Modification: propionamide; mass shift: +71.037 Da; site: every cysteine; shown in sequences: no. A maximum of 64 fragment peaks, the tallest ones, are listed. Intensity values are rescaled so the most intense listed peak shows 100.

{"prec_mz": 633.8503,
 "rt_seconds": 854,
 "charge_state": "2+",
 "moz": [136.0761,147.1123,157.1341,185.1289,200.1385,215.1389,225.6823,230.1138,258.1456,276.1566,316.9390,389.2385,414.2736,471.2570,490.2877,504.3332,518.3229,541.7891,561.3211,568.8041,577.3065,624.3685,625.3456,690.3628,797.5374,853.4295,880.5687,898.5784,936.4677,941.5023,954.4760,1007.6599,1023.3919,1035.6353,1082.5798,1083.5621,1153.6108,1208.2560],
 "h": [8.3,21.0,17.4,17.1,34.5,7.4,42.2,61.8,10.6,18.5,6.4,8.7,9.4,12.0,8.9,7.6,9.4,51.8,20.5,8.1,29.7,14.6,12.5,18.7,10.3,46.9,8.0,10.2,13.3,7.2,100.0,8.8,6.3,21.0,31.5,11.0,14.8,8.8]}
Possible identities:
1. IAKTYEATLEK	99%
Mods: none
Formula: C57H95N13O19
Observed mass: 1265.686 Da
Order taken from the database: none
Peak annotations: 954.48 -> y8 | 541.79 -> y9²⁺ | 853.43 -> y7 | 200.14 -> int AK | 1082.58 -> y9 | 577.31 -> y10²⁺ | 147.11 -> y1 | 561.32 -> y5 | 690.36 -> y6 | 276.16 -> y2 | 157.13 -> a2 | 185.13 -> b2 | 1153.61 -> y10 | 936.47 -> y8-H2O | 625.35 -> prec-NH3²⁺ | 258.15 -> y2-H2O | 414.27 -> b4 | 490.29 -> y4 | 389.24 -> y3 | 136.08 -> immonium Y | 568.80 -> y10-NH3²⁺ | 215.14 -> int TL

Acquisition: Cleaved with trypsin. Instrument: Orbitrap Exploris 240 (fragmentation by HCD).